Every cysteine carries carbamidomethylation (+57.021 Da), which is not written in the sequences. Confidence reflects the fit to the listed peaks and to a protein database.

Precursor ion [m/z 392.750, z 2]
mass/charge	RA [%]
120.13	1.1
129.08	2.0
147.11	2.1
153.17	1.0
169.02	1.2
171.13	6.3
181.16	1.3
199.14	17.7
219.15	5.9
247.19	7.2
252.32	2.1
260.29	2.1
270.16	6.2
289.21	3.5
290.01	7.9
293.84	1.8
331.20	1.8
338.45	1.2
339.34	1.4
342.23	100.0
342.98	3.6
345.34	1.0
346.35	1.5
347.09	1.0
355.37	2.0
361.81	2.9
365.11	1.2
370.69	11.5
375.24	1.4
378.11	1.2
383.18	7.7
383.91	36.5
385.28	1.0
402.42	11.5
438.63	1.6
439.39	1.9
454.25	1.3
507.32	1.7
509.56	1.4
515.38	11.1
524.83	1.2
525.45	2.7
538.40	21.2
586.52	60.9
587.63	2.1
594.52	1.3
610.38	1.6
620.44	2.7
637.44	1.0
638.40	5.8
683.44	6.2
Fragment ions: 147.11 y1 | 171.13 a2 | 199.14 b2 | 260.29 y2 | 270.16 b3 | 342.23 y7^2+ | 383.18 b4 | 383.91 precursor-18^2+ | 402.42 y4 | 515.38 y5 | 525.45 b6 | 586.52 y6 | 587.63 y6 M+1 | 620.44 b7-18 | 638.40 b7 | 683.44 y7
Putative IDs: {"TPAIAAIK": 0.99}
Modifications: none | Explained intensity: 73% | Bonds covered: 6 of 7 | Measured neutral mass: 783.485 Da | Residues the ladder does not order: none

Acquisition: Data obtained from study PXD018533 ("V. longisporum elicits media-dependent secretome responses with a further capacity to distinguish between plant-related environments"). The biological material was derived from Verticillium longisporum. Experimental condition: strain: Vl43; material: culture supernatant (exoproteome); medium: simulated xylem medium; time: 4 days in test medium after 4 days pre-culture. The digest was prepared with trypsin. The measurements used LTQ Orbitrap Velos as the mass spectrometer and CID for fragmentation. Expect fragment mass errors of up to 0.5 m/z.